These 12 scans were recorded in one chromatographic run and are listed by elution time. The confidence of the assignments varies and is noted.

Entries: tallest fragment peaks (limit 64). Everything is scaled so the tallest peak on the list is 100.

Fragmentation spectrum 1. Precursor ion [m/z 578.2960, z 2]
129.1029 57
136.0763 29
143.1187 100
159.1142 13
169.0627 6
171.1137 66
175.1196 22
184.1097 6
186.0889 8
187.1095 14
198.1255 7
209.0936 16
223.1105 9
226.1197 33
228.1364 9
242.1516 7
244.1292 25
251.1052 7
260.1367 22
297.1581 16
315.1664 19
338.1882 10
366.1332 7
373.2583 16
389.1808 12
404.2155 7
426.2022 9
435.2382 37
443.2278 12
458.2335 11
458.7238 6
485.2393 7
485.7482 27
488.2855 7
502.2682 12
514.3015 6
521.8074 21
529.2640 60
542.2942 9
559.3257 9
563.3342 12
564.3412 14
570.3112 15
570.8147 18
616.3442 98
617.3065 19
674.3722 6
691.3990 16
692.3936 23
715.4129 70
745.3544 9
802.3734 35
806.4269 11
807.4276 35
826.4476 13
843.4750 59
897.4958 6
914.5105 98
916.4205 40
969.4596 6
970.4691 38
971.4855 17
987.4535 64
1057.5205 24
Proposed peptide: VSYDQKPYR
How sure: high, 90%
Other possibilities: -
Interpreted peaks: 175.12 -> y(1), 338.19 -> y(2), 435.24 -> y(3), 563.33 -> y(4), 691.40 -> y(5), 806.43 -> y(6), 969.46 -> y(7), 485.24 -> y(7)++, 187.11 -> b(2), 674.37 -> y(5)-NH3, 159.11 -> a(2), 136.08 -> imm(Y)

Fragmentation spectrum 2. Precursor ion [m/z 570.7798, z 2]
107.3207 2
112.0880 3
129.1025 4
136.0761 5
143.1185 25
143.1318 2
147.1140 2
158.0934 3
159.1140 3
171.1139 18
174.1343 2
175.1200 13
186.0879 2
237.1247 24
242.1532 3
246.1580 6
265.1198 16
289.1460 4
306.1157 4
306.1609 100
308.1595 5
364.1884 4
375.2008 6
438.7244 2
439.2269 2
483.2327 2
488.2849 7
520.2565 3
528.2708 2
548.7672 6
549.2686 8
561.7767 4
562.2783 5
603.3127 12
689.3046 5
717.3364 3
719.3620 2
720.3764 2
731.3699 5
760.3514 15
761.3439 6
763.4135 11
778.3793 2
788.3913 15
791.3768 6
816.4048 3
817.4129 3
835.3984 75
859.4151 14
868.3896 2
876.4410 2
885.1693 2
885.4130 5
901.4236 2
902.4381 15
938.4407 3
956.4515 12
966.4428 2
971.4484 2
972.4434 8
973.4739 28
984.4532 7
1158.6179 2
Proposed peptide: TYVAERDMR
How sure: very high, 99%
Other possibilities: -
Interpreted peaks: 175.12 -> y(1), 306.16 -> y(2), 289.15 -> y(4)++, 876.44 -> y(7), 438.72 -> y(7)++, 520.26 -> y(8)++, 265.12 -> b(2), 364.19 -> b(3), 720.38 -> b(6), 835.40 -> b(7), 966.44 -> b(8), 158.09 -> y(1)-NH3, 689.30 -> y(5)-NH3, 760.35 -> y(6)-NH3, 859.42 -> y(7)-NH3, 237.12 -> a(2), 938.44 -> a(8), 561.78 -> precursor-H2O++, 143.12 -> internal VA-CO, 171.11 -> internal VA, 112.09 -> imm(R-NH3), 136.08 -> imm(Y), 562.28 -> precursor-H2O++ iso1

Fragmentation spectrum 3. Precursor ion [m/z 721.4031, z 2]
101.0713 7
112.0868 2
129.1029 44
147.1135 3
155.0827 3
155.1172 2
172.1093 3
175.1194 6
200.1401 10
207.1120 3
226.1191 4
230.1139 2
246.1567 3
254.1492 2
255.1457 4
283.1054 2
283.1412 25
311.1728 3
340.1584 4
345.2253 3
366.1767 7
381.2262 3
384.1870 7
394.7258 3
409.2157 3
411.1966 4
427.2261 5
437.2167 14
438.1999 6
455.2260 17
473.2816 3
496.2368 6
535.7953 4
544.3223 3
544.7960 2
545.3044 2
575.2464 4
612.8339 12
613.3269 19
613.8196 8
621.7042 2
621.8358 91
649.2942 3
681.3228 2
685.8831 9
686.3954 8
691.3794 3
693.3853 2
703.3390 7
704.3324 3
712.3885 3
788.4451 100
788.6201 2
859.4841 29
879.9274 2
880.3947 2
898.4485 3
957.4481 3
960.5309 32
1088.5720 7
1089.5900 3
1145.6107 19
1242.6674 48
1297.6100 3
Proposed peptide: AKPGQTAPFAQVAR
How sure: very high, 99%
Other possibilities: -
Interpreted peaks: 175.12 -> y(1), 246.16 -> y(2), 345.23 -> y(3), 473.28 -> y(4), 544.32 -> y(5), 788.45 -> y(7), 394.73 -> y(7)++, 859.48 -> y(8), 960.53 -> y(9), 544.80 -> y(10)++, 1145.61 -> y(11), 1242.67 -> y(12), 621.84 -> y(12)++, 685.88 -> y(13)++, 200.14 -> b(2), 535.80 -> y(10)-H2O++, 612.83 -> y(12)-H2O++, 613.33 -> y(12)-NH3++, 155.08 -> internal PG, 230.11 -> internal QT, 283.14 -> internal PGQ, 384.19 -> internal PGQT, 455.23 -> internal PGQTA, 101.07 -> imm(Q), 112.09 -> imm(R-NH3)

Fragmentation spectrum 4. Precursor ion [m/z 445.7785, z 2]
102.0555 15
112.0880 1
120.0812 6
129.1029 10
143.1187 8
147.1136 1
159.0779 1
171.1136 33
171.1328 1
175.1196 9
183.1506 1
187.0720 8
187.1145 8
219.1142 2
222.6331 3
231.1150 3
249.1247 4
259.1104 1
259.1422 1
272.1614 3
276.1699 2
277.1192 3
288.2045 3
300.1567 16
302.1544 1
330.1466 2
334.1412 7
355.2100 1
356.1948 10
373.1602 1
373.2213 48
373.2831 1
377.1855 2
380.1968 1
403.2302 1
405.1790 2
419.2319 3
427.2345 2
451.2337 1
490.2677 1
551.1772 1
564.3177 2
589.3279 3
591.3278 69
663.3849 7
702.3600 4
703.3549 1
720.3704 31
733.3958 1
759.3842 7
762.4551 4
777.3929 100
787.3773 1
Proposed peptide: KVVLFER
How sure: very high, 98%
Other possibilities: -
Interpreted peaks: 175.12 -> y(1), 451.23 -> y(3), 564.32 -> y(4), 663.38 -> y(5), 762.46 -> y(6), 373.22 -> y(6)-NH3++, 102.06 -> imm(E), 112.09 -> imm(R-NH3), 120.08 -> imm(F)

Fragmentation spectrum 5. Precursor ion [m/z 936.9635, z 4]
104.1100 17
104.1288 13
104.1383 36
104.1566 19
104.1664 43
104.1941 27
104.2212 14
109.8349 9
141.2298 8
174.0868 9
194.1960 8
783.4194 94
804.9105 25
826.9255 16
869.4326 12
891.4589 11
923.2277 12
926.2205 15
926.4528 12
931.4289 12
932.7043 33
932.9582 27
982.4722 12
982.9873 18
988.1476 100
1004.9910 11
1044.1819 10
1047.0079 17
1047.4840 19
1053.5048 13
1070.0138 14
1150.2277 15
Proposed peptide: AARPHLEHQRPAEDEPEEPARETVTDPVPWER
How sure: low, 60%
Other possibilities: -
Interpreted peaks: 783.42 -> y(6), 826.93 -> y(14)++, 891.46 -> y(15)++, 804.91 -> b(14)++, 869.43 -> b(15)++, 982.47 -> b(17)++, 1047.01 -> b(18)++, 988.15 -> b(26)+++, 1053.50 -> b(28)+++, 932.70 -> precursor-NH3++++, 932.96 -> precursor-NH3++++ iso1

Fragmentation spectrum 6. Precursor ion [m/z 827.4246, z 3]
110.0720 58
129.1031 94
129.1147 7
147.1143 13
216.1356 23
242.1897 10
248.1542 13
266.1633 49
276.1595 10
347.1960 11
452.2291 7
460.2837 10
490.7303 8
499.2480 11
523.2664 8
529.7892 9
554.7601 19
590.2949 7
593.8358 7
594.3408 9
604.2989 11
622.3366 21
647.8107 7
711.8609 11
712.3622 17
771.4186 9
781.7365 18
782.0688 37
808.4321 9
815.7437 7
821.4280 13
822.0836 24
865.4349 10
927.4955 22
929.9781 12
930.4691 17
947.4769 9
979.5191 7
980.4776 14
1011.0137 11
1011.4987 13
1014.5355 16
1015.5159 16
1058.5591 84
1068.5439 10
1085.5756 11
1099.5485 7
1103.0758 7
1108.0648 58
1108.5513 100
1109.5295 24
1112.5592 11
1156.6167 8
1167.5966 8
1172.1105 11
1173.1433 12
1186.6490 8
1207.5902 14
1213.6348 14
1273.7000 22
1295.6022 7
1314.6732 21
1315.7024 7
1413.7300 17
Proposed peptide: HKGEAVGADDQVSKPEMLQLAEK
How sure: very high, 99%
Other possibilities: -
Interpreted peaks: 147.11 -> y(1), 276.16 -> y(2), 347.20 -> y(3), 460.28 -> y(4), 1058.56 -> y(9), 529.79 -> y(9)++, 1186.65 -> y(10), 593.84 -> y(10)++, 1273.70 -> y(11), 808.43 -> y(14)++, 929.98 -> y(17)++, 979.52 -> y(18)++, 1108.06 -> y(21)++, 1172.11 -> y(22)++, 266.16 -> b(2), 452.23 -> b(4), 523.27 -> b(5), 622.34 -> b(6), 865.43 -> b(9), 490.73 -> b(10)++, 554.76 -> b(11)++, 1207.59 -> b(12), 604.30 -> b(12)++, 647.81 -> b(13)++, 711.86 -> b(14)++, 1011.01 -> b(19)++, 1103.08 -> b(21)++, 1167.60 -> b(22)++, 129.10 -> y(1)-H2O, 1099.55 -> y(21)-NH3++, 248.15 -> b(2)-H2O, 594.34 -> a(6), 821.43 -> precursor-H2O+++, 216.14 -> internal SK, 110.07 -> imm(H), 712.36 -> b(14)++ iso1

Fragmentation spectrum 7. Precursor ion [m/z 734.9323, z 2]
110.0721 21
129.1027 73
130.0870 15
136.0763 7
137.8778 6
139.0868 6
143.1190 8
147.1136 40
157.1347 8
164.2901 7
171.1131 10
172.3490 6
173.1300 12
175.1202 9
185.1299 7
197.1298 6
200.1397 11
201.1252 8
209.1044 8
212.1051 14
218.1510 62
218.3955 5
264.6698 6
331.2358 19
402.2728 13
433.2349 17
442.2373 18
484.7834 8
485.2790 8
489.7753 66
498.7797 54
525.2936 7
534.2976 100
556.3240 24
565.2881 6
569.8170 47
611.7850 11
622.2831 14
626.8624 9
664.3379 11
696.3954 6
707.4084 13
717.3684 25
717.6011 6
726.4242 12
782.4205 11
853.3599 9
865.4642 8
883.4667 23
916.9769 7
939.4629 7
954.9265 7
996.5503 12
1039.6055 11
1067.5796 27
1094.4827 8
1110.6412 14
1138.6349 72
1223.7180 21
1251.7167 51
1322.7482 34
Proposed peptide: RATGVAPETLAAIAK
How sure: very high, 99%
Other possibilities: -
Interpreted peaks: 147.11 -> y(1), 218.15 -> y(2), 331.24 -> y(3), 402.27 -> y(4), 556.32 -> b(6), 782.42 -> b(8), 883.47 -> b(9), 442.24 -> b(9)++, 996.55 -> b(10), 498.78 -> b(10)++, 1067.58 -> b(11), 534.30 -> b(11)++, 1138.63 -> b(12), 569.82 -> b(12)++, 1251.72 -> b(13), 1322.75 -> b(14), 129.10 -> y(1)-H2O, 130.09 -> y(1)-NH3, 200.14 -> y(2)-H2O, 201.13 -> y(2)-NH3, 865.46 -> b(9)-H2O, 433.23 -> b(9)-H2O++, 489.78 -> b(10)-H2O++, 525.29 -> b(11)-H2O++, 1223.72 -> a(13), 726.42 -> precursor-NH3++, 143.12 -> internal VA-CO, 157.13 -> internal LA-CO, 171.11 -> internal VA, 185.13 -> internal LA

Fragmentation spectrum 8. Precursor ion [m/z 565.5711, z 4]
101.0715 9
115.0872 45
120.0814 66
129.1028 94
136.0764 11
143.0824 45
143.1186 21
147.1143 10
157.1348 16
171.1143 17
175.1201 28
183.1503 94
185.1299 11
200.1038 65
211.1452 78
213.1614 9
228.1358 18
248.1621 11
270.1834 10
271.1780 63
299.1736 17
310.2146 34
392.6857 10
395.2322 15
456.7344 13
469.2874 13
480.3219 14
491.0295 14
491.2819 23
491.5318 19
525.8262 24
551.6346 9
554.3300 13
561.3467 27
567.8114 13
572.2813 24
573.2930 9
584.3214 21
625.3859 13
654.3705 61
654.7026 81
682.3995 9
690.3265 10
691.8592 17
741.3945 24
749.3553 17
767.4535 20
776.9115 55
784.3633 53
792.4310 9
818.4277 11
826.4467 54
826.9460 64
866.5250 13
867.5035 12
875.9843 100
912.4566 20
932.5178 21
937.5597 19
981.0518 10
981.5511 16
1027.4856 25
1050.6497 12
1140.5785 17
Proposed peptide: AAGVPIVVAVNKIDKPDANPDR
How sure: very high, 99%
Other possibilities: -
Interpreted peaks: 175.12 -> y(1), 572.28 -> y(5), 784.36 -> y(7), 392.69 -> y(7)++, 912.46 -> y(8), 456.73 -> y(8)++, 1027.49 -> y(9), 1140.58 -> y(10), 691.86 -> y(12)++, 741.39 -> y(13)++, 776.91 -> y(14)++, 826.45 -> y(15)++, 875.98 -> y(16)++, 584.32 -> y(16)+++, 932.52 -> y(17)++, 981.05 -> y(18)++, 654.37 -> y(18)+++, 143.08 -> b(2), 200.10 -> b(3), 299.17 -> b(4), 115.09 -> a(2), 271.18 -> a(4), 143.12 -> internal VA-CO, 171.11 -> internal VA, 183.15 -> internal PI-CO, 211.15 -> internal PI, 213.16 -> internal IV, 228.14 -> internal AGV, 270.18 -> internal VVA, 310.21 -> internal VPI, 480.32 -> internal PIVVA, 654.70 -> y(18)+++ iso1, 826.95 -> y(15)++ iso1, 981.55 -> y(18)++ iso1
Likely also present: TKTDMTAFNQALAVGRPPNVK/4 at m/z 565.56, with 147.11 -> y(1), 554.33 -> y(5), 749.36 -> b(7), 767.45 -> y(7), 866.53 -> y(8), 937.56 -> y(9), 1050.65 -> y(10)

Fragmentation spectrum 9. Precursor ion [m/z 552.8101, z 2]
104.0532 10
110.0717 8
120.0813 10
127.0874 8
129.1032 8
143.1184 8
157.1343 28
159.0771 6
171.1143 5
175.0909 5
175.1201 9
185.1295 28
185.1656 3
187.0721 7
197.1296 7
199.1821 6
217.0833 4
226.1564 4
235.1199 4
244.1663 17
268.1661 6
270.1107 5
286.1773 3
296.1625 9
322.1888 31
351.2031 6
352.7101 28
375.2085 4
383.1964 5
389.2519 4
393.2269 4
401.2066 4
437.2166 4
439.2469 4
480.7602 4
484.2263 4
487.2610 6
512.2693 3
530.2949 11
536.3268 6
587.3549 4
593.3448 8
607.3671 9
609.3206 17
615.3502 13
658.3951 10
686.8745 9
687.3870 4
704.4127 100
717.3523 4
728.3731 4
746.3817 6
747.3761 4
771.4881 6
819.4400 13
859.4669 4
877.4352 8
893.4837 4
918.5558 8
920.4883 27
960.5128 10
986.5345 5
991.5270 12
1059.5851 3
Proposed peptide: LATDPAFTLR
How sure: very high, 99%
Other possibilities: -
Interpreted peaks: 175.12 -> y(1), 389.25 -> y(3), 536.33 -> y(4), 704.41 -> y(6), 352.71 -> y(6)++, 819.44 -> y(7), 920.49 -> y(8), 991.53 -> y(9), 185.13 -> b(2), 286.18 -> b(3), 401.21 -> b(4), 687.39 -> y(6)-NH3, 487.26 -> y(9)-H2O++, 268.17 -> b(3)-H2O, 383.20 -> b(4)-H2O, 157.13 -> a(2), 217.08 -> internal TD, 120.08 -> imm(F)

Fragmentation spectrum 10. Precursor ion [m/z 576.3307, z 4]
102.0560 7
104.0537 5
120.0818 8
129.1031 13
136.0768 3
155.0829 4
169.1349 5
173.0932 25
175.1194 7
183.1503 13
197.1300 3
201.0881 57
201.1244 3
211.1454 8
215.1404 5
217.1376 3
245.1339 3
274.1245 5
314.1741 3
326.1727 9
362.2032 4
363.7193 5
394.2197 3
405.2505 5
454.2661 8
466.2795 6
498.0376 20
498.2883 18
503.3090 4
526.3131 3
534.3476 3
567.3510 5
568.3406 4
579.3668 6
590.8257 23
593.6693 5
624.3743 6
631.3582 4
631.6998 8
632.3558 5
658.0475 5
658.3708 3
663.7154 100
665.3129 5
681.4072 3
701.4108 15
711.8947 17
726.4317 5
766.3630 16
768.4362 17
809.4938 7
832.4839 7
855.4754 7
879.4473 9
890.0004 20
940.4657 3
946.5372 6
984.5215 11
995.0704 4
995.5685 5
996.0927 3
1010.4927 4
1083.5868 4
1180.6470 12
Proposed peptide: AEIPLDKLGGKPVEEFLYKR
How sure: very high, 99%
Other possibilities: -
Interpreted peaks: 175.12 -> y(1), 466.28 -> y(3), 579.37 -> y(4), 726.43 -> y(5), 363.72 -> y(5)++, 855.48 -> y(6), 984.52 -> y(7), 1083.59 -> y(8), 1180.65 -> y(9), 590.83 -> y(9)++, 394.22 -> y(9)+++, 711.89 -> y(12)++, 768.44 -> y(13)++, 832.48 -> y(14)++, 890.00 -> y(15)++, 593.67 -> y(15)+++, 946.54 -> y(16)++, 631.36 -> y(16)+++, 995.07 -> y(17)++, 663.72 -> y(17)+++, 498.04 -> y(17)++++, 701.41 -> y(18)+++, 201.09 -> b(2), 314.17 -> b(3), 173.09 -> a(2), 169.13 -> internal PV-CO, 183.15 -> internal IP-CO, 197.13 -> internal PV, 211.15 -> internal IP, 326.17 -> internal PLD, 405.25 -> internal LYK, 454.27 -> internal PLDK, 567.35 -> internal PLDKL, 624.37 -> internal PLDKLG, 102.06 -> imm(E), 120.08 -> imm(F), 136.08 -> imm(Y), 498.29 -> y(17)++++ iso1, 995.57 -> y(17)++ iso1
Likely also present: AAMLTMVEMR/2 at m/z 576.79, with 274.12 -> b(3), 665.31 -> y(5), 766.36 -> y(6), 879.45 -> y(7), 1010.49 -> y(8)

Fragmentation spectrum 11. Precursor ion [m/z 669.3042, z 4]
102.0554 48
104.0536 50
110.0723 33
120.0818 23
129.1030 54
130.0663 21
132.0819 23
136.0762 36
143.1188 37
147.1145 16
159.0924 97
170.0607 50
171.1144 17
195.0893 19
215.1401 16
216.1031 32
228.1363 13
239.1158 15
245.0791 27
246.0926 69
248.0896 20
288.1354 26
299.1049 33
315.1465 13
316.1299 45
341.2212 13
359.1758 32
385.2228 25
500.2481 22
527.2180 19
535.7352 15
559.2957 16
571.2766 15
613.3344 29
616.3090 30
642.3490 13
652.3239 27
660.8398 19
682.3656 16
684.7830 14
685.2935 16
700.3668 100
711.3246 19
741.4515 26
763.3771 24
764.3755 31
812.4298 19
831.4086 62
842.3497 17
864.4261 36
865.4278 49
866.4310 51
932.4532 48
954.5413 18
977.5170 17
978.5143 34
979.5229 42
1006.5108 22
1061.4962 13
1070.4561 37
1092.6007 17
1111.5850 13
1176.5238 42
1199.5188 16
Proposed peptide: WEIDPSHAYNDGIDETMSIDHTK
How sure: high, 90%
Other possibilities: -
Interpreted peaks: 147.11 -> y(1), 385.22 -> y(3), 500.25 -> y(4), 613.33 -> y(5), 700.37 -> y(6), 831.41 -> y(7), 932.45 -> y(8), 1061.50 -> y(9), 1176.52 -> y(10), 316.13 -> b(2), 129.10 -> y(1)-H2O, 684.78 -> b(12)-NH3++, 288.14 -> a(2), 102.06 -> imm(E), 104.05 -> imm(M), 110.07 -> imm(H), 136.08 -> imm(Y), 159.09 -> imm(W)
Likely also present: MNILTFGPNGSGK/2 at m/z 668.35, with 246.09 -> b(2), 359.18 -> b(3), 616.31 -> y(7), 763.38 -> y(8), 864.43 -> y(9)

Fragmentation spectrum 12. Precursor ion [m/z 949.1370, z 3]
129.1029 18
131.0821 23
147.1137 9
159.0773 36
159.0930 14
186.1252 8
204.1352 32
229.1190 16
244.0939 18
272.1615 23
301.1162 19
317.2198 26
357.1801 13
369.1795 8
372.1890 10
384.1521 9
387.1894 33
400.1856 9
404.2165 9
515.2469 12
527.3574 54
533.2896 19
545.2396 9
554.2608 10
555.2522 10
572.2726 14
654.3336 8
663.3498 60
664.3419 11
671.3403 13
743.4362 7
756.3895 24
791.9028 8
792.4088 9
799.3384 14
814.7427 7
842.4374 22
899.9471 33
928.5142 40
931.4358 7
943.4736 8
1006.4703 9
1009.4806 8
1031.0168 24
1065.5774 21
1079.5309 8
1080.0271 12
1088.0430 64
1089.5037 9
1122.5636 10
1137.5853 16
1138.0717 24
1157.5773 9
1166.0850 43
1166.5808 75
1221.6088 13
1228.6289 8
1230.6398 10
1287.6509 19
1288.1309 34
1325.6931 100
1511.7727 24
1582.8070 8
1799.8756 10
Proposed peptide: SAIDQGVNYVDTAWPYHGGASEPLLGK
How sure: very high, 99%
Other possibilities: -
Interpreted peaks: 147.11 -> y(1), 204.14 -> y(2), 317.22 -> y(3), 527.36 -> y(5), 743.44 -> y(7), 928.51 -> y(10), 1065.58 -> y(11), 533.29 -> y(11)++, 1228.63 -> y(12), 1325.69 -> y(13), 663.35 -> y(13)++, 1511.77 -> y(14), 756.39 -> y(14)++, 1582.81 -> y(15), 791.90 -> y(15)++, 842.44 -> y(16)++, 899.95 -> y(17)++, 1031.02 -> y(19)++, 1088.04 -> y(20)++, 1166.09 -> y(22)++, 159.08 -> b(2), 272.16 -> b(3), 387.19 -> b(4), 515.25 -> b(5), 572.27 -> b(6), 671.34 -> b(7), 129.10 -> y(1)-H2O, 186.13 -> y(2)-H2O, 1079.53 -> y(20)-NH3++, 1157.58 -> y(22)-NH3++, 1221.61 -> y(23)-NH3++, 369.18 -> b(4)-H2O, 554.26 -> b(6)-H2O, 555.25 -> b(6)-NH3, 131.08 -> a(2), 943.47 -> precursor-NH3+++, 229.12 -> internal ID, 244.09 -> internal DQ, 301.12 -> internal DQG, 357.18 -> internal IDQ, 400.19 -> internal DQGV, 159.09 -> imm(W), 792.41 -> y(15)++ iso1, 1080.03 -> y(20)-NH3++ iso1, 1166.58 -> y(22)++ iso1

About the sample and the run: The sample: material: cells; genotype: wild type; treatment: electron donor: methanol; dose: 20 mM; medium: sulfate basal medium with cobalt and vitamin B12; time: mid-exponential phase. The enzyme used for digestion was trypsin. Acquired on Orbitrap Exploris 480 with HCD.